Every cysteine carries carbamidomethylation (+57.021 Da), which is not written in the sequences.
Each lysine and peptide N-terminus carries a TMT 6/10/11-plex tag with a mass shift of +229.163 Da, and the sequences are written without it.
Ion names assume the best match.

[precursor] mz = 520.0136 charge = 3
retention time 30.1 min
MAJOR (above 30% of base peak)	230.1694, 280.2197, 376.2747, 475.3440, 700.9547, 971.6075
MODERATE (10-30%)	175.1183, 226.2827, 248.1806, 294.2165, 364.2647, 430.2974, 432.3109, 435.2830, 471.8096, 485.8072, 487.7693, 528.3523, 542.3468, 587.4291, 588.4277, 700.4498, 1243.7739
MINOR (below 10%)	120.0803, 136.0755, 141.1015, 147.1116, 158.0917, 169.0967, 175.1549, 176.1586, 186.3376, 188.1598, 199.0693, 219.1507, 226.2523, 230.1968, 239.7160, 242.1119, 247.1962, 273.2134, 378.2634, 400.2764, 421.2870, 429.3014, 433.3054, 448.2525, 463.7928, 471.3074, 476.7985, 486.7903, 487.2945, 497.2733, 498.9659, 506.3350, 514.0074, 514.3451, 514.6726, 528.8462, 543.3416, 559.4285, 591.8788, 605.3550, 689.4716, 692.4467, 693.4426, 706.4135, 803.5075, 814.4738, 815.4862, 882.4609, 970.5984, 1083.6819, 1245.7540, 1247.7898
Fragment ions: cleaved tag = 230.1694; y1 = 376.2747; y7 = 971.6075; y2 = 475.3440; b5^2 = 485.8072; b6^2 = 542.3468; b4^2 = 435.2830; y3 = 588.4277; b1 = 587.4291; b1^2 = 294.2165; prec-17^3 = 514.3451; y4 = 689.4716; b3^2 = 378.2634; y5 = 803.5075; b6 = 1083.6819; b5-18^2 = 476.7985; b7^2 = 591.8788; a1 = 559.4285; b5 = 970.5984; PANTL internal = 497.2733; prec-18^3 = 514.0074
Call: KPANTLVK - 99%
Precursor mass error: -2.1 ppm
Share of listed intensity explained: 49%
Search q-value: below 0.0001
Protein match: ATPase MORC2 (MORC2, Q9Y6X9)
Organism: Homo sapiens
Measured neutral mass: 1557.019 Da

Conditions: Sample organism: Homo sapiens. Conditions of this sample: strain: SaOS-2; material: osteosarcoma cells; tmt mix: MST4 overexpression and empty vector control, three replicates each. Proteins were digested with trypsin. Setup: Orbitrap Fusion, HCD.